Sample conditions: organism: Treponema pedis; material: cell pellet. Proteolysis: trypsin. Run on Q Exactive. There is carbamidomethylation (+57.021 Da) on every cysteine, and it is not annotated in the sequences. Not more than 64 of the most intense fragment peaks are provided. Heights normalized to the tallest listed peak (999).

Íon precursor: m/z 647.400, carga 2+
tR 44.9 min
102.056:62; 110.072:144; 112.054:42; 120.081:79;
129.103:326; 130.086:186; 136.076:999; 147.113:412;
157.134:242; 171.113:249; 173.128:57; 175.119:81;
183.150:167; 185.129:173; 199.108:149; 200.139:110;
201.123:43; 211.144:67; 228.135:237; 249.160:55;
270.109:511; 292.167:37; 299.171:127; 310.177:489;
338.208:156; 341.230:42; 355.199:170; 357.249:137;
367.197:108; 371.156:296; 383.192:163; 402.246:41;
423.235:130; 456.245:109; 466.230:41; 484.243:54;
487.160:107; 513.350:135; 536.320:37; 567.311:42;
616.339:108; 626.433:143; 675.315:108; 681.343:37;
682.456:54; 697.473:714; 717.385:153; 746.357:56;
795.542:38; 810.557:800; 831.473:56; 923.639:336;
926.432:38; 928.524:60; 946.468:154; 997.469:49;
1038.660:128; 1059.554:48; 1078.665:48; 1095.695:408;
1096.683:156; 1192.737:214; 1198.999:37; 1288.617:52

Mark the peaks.
| m/z | ion |
|---|---|
| 147.113 | y1 +K |
| 357.249 | y3 +PL |
| 513.350 | y4 +R |
| 626.433 | y5 +I |
| 697.473 | y6 +A |
| 810.557 | y7 +I |
| 923.639 | y8 +I |
| 1038.660 | y9 +D |
| 1095.695 | y10 +G |
| 1192.737 | y11 +P |
| 199.108 | b2 +TP |
| 371.156 | b4 +GD |
| 484.243 | b5 +I |
| 129.103 | y1-H2O |
| 130.086 | y1-NH3 |
| 1078.665 | y10-NH3 |
| 466.230 | b5-H2O |
| 171.113 | a2 |
| 228.135 | a3 |
| 456.245 | a5 |
| 157.134 | internal IA-CO |
| 183.150 | internal PL-CO |
| 185.129 | internal IA |
| 211.144 | internal PL |
| 270.109 | internal PGD |
| 341.230 | internal AIR |
| 383.192 | internal PGDI |
| 567.311 | internal PGDIIA |

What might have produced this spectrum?
TPGDIIAIRPLK - 99%
Apparently also in the isolation window: ITHALVESGTPLTVDNLR/3 at m/z 646.02, with y1 175.119, y3 402.246, b4 423.235, b5 536.320, y5 616.339, y6 717.385